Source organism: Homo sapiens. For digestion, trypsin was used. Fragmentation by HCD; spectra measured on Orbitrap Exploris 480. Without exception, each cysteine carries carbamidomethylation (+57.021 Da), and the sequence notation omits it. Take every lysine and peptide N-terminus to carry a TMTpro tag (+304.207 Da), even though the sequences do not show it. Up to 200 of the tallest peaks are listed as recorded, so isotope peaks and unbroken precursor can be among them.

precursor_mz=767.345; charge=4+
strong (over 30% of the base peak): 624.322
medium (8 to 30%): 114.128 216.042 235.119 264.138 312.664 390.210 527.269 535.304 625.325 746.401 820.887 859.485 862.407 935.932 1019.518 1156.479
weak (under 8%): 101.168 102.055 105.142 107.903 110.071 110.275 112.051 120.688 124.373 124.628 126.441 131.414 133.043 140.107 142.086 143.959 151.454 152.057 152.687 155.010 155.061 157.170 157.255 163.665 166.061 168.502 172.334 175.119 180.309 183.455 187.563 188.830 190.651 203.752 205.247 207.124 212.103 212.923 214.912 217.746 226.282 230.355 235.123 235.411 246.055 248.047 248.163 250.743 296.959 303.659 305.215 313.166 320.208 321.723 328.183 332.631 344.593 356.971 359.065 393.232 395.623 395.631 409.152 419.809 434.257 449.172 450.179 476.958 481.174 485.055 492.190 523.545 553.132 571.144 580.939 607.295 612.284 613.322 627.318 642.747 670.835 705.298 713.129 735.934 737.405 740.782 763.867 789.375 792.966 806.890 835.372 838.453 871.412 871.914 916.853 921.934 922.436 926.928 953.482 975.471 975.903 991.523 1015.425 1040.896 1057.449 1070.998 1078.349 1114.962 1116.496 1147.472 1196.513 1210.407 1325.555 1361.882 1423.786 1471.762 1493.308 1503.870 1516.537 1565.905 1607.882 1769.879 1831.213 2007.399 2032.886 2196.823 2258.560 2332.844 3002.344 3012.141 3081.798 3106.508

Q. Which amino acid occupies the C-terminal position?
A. Arginine, symbol R.

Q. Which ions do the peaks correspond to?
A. y1 +R (175.119), y3 +TN (390.210), y4 +H (527.269), y4 2+ (264.138), y5 +P (624.322), y5 2+ (312.664), y6 +I (737.405), y7 +T (838.453), y8 +D (953.482), y9 +Y[+79.9663] (1196.513), y10 +E (1325.555), y16 2+ (975.903), b1 +E (434.257), b2 +T (535.304), b4 +PN (746.401), b5 +I (859.485), b6 +C (1019.518), b8 2+ +PH (627.318), b9 2+ +S (670.835), b11 2+ +GE (763.867), b12 2+ +N (820.887), b13 2+ +T (871.412), b14 2+ +E (935.932), b15 2+ +Y[+79.9663] (1057.449), b16 2+ +D (1114.962), y5-NH3 (607.295), y5-H2O 2+ (303.659), y11-NH3 2+ (705.298), y17-H2O 2+ (1015.425), b13-H2O 2+ (862.407), b14-H2O 2+ (926.928), b17-H2O 2+ (1156.479), a6 (991.523), internal-PH-CO (207.124), internal-PN (212.103), internal-PH (235.119), internal-Y[+79.9663]D (359.065), E immonium (102.055), H immonium (110.071), C(cam) immonium (133.043), Y(ph) immonium (216.042), intact tag (305.215), y5 2+ isotope (313.166), y5 isotope (625.325), b13 2+ isotope (871.914)

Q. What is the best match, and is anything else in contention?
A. ETPNICPHSGENTEY[+79.9663]DTIPHTNR
P(correct): 99%

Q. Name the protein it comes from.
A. SLAM family member 7 (SLAMF7, Q9NQ25), residues 270 to 292.